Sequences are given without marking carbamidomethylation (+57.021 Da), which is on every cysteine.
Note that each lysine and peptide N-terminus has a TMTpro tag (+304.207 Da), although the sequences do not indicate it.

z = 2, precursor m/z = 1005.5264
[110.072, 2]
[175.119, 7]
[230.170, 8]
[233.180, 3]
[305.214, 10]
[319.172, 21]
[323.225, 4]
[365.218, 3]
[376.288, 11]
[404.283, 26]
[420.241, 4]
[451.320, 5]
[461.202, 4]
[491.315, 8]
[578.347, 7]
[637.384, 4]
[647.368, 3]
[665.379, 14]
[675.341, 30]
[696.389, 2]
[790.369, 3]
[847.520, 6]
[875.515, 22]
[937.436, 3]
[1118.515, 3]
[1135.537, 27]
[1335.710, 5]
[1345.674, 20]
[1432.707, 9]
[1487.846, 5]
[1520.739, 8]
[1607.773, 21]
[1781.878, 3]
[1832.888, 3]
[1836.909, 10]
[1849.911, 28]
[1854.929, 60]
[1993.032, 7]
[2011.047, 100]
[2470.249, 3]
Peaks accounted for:
y1: 175.119
y3: 319.172
y6: 675.341
y7: 790.369
y8: 937.436
y10: 1135.537
y12: 1345.674
y13: 1432.707
b1: 404.283
b2: 491.315
b3: 578.347
b4: 665.379
b6: 875.515
b10: 1335.710
y10-NH3: 1118.515
b4-H2O: 647.368
a1: 376.288
a4: 637.384
a6: 847.520
int. PTFD: 461.202
whole tag: 305.214
Peptide candidates:
1. VSSSPIPTFDLQDSGR [99%]
Monoisotopic mass: 2009.0390 Da
Explained intensity: 47%
Bond coverage: 10 of 15
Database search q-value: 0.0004
From protein: LOW QUALITY PROTEIN: pogo transposable element with ZNF domain (POGZ, A0A9F5MZA7)
Precursor neutral mass: 2009.038 Da
Order not shown by the fragments: P5-I6, P7-T8, L11-D13, S14-G15

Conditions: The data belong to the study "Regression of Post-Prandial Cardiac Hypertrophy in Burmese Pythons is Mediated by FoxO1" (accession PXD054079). The sample was taken from Python bivittatus. Conditions of this sample: material: heart ventricle tissue; mixed: pooled feeding timepoints (TMT multiplex). Digestion enzyme: trypsin. The data come from Q Exactive HF-X. Note that fragments of known charge are reported as if singly charged.